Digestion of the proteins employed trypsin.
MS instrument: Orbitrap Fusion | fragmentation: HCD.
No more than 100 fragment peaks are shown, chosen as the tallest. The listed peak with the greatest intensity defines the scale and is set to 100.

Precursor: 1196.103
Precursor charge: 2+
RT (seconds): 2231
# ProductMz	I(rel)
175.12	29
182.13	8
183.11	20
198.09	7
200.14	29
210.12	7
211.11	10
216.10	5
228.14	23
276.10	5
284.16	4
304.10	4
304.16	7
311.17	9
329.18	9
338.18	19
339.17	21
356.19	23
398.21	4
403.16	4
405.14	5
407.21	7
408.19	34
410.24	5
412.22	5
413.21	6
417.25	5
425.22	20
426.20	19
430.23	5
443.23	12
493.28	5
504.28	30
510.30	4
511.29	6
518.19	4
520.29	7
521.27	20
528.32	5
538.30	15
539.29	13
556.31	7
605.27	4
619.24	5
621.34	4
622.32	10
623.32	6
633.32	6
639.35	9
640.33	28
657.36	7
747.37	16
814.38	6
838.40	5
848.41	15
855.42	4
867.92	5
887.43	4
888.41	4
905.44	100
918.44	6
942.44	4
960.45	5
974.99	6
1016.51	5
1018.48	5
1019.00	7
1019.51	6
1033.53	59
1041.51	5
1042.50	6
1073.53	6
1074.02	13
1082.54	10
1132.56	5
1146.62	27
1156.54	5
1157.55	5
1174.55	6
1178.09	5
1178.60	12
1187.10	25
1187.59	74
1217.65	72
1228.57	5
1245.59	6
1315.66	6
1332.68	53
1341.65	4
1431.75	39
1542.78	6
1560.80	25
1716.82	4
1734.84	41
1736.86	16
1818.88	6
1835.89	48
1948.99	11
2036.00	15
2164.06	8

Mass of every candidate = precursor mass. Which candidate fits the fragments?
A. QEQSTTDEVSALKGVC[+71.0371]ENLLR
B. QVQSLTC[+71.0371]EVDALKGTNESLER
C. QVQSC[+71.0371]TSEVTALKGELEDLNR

QVQSLTC[+71.0371]EVDALKGTNESLER, option B.

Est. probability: 99%
Fragment ions:
y1: 175.12
y2: 304.16
y3: 417.25
y4: 504.28
y5: 633.32
y6: 747.37
y7: 848.41
y8: 905.44
y9: 1033.53
y10: 1146.62
y11: 1217.65
y12: 1332.68
y13: 1431.75
y14: 1560.80
y15: 1734.84
y15++: 867.92
y16: 1835.89
y16++: 918.44
y17: 1948.99
y17++: 974.99
y18: 2036.00
y19: 2164.06
y19++: 1082.54
b2: 228.14
b3: 356.19
b4: 443.23
b5: 556.31
b6: 657.36
b8: 960.45
b10: 1174.55
b11: 1245.59
y8-H2O: 887.43
y8-NH3: 888.41
y9-NH3: 1016.51
y12-NH3: 1315.66
y14-H2O: 1542.78
y15-H2O: 1716.82
y19-H2O++: 1073.53
y19-NH3++: 1074.02
b2-H2O: 210.12
b2-NH3: 211.11
b3-H2O: 338.18
b3-NH3: 339.17
b4-H2O: 425.22
b4-NH3: 426.20
b5-H2O: 538.30
b5-NH3: 539.29
b6-H2O: 639.35
b6-NH3: 640.33
b7-NH3: 814.38
b8-H2O: 942.44
b9-H2O: 1041.51
b9-NH3: 1042.50
b10-H2O: 1156.54
b11-NH3: 1228.57
b12-NH3: 1341.65
a2: 200.14
a5: 528.32
p-H2O++: 1187.10
p-NH3++: 1187.59
internal QS-H2O: 198.09
internal QS: 216.10
internal TC[+71.0371]: 276.10
internal C[+71.0371]E: 304.10
internal QSL-H2O: 311.17
internal QSL: 329.18
internal C[+71.0371]EV: 403.16
internal TC[+71.0371]E: 405.14
internal QSLT: 430.23
internal C[+71.0371]EVD: 518.19
b10-H2O 13C: 1157.55